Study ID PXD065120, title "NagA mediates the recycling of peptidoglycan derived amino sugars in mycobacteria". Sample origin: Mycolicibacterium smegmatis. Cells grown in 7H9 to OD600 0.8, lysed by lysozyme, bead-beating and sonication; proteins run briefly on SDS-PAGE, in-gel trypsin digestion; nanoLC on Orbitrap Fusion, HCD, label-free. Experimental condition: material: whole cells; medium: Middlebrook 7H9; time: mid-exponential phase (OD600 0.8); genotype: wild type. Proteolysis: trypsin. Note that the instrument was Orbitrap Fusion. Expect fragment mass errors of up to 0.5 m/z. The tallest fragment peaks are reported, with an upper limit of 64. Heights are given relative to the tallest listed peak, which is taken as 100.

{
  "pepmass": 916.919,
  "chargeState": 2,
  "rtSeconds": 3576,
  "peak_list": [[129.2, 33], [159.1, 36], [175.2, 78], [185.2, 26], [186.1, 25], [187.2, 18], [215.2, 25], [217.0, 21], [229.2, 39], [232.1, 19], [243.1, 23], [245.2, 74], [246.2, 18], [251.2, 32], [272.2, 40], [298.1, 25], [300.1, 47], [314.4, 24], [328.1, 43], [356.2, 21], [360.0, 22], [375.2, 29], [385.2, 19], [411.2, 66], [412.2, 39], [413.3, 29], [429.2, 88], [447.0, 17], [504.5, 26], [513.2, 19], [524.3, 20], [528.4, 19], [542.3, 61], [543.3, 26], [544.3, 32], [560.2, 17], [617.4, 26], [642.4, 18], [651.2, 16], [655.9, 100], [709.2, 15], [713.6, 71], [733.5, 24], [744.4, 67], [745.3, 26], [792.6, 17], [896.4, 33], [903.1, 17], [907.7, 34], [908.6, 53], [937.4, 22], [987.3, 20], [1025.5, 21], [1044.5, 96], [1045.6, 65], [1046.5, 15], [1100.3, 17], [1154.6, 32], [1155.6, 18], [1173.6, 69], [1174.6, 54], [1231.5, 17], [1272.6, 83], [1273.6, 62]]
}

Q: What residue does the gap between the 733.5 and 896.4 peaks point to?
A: The spacing of 162.9 matches tyrosine (Y), whose residue mass is 163.1.

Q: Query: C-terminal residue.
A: R = arginine.

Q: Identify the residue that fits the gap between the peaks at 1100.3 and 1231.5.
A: The spacing of 131.2 matches methionine (M), whose residue mass is 131.0.

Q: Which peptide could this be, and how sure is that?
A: MFEDREEYMVASVAR 0.99

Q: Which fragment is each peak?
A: 175.2 = y1, 733.5 = y7, 896.4 = y8, 1025.5 = y9, 513.2 = y9 2+, 1154.6 = y10, 655.9 = y11 2+, 713.6 = y12 2+, 937.4 = b7, 1100.3 = b8, 1231.5 = b9, 251.2 = a2, 651.2 = a5, 907.7 = precursor-H2O 2+, 1155.6 = y10 M+1

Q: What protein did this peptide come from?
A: acyl-CoA oxidase (MSMEG_4474, A0R0Q9), residues 497 to 511.

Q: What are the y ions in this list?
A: y1, y7, y8, y9, y10, y11 and y12.

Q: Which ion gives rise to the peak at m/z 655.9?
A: What appears at m/z 655.9 is y11 2+, namely the last 11 residues (REEYMVASVAR), charge 2+.